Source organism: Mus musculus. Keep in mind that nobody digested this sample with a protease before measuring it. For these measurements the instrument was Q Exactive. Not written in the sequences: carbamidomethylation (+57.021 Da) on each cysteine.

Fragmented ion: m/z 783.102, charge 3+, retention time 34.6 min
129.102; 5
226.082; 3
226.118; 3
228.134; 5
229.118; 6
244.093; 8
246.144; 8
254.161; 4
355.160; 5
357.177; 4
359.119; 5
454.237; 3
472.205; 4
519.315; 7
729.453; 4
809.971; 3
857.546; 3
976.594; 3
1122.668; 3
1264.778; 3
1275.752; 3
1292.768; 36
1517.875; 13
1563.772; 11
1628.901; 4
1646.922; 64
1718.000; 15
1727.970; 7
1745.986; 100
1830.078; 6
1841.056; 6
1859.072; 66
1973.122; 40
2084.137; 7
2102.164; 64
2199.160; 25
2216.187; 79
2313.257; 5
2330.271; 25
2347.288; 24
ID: RPKHPIKHQGLPQEVLNENL - firm
Modified residues: none
Elemental formula: C104H171N33O29
Bond coverage: 13 of 19
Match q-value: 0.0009
Source protein: Alpha-S1-casein (CSN1S1, P02662)
Protein positions: 16-35
Taxon: Bos taurus
Measured neutral mass: 2346.284 Da
Residues whose order the peaks leave open: R1-P2, K3-H4, P5-I6, H8-Q9, G10-L11, P12-Q13
Assignments: 226.082 -> internal NE-H2O | 226.118 -> internal PQ | 228.134 -> y2-H2O | 229.118 -> y2-NH3 | 244.093 -> internal NE | 246.144 -> y2 | 254.161 -> b2 | 355.160 -> internal PQE | 357.177 -> y3-H2O | 472.205 -> y4-NH3 | 519.315 -> b4 | 729.453 -> b6 | 857.546 -> b7 | 976.594 -> b8-H2O | 1122.668 -> b9 | 1264.778 -> a11 | 1275.752 -> b11-NH3 | 1292.768 -> b11 | 1517.875 -> b13 | 1628.901 -> b14-H2O | 1646.922 -> b14 | 1718.000 -> a15 | 1727.970 -> b15-H2O | 1745.986 -> b15 | 1841.056 -> b16-H2O | 1859.072 -> b16 | 1973.122 -> b17 | 2084.137 -> b18-H2O | 2102.164 -> b18 | 2199.160 -> b19-NH3 | 2216.187 -> b19 | 2347.288 -> p